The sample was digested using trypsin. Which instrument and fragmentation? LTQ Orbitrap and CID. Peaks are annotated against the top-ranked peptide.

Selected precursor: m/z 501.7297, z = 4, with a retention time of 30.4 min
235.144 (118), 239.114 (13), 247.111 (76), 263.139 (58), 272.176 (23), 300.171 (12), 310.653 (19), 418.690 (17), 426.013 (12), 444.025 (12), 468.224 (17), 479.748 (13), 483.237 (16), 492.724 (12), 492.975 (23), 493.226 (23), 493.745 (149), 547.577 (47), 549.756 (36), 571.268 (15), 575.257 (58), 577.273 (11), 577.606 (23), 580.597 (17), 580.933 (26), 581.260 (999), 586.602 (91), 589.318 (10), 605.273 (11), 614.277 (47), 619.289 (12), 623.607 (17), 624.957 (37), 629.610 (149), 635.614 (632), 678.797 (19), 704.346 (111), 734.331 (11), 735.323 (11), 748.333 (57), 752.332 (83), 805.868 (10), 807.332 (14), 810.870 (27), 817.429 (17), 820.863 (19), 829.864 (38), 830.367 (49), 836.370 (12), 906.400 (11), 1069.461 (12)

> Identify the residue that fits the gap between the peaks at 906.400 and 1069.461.
Subtraction gives 163.061, which matches the residue mass of tyrosine (Y) (163.063).

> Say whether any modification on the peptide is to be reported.
The answer is no.

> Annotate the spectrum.
a2 (235.144), internal TH (239.114), y2 (247.111), b2 (263.139), y5(2+) (310.653), y7(2+) (418.690), y8(2+) (468.224), y4 (483.237), internal EYVT (493.226), y13(3+) (547.577), y9(2+) (549.756), y14(3+) (581.260), b14(3+) (586.602), y10-H2O(2+) (605.273), y10(2+) (614.277), y15(3+) (635.614), y11(2+) (678.797), y6 (735.323), y12(2+) (752.332), b13(2+) (810.870), y13(2+) (820.863), y7 (836.370), b7 (906.400), b8 (1069.461)

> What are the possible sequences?
VYTHFEEYVTDHVHPM, firm

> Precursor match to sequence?
Expected m/z 501.7294; deviation +0.7 ppm.

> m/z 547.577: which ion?
The peak at m/z 547.577 is the ion y13(3+), which here means the last 13 residues (HFEEYVTDHVHPM), charge 3+.

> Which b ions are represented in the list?
b2, b7, b8, b13 and b14.

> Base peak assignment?
It is y14(3+) at m/z 581.260: the last 14 residues (THFEEYVTDHVHPM), charge 3+.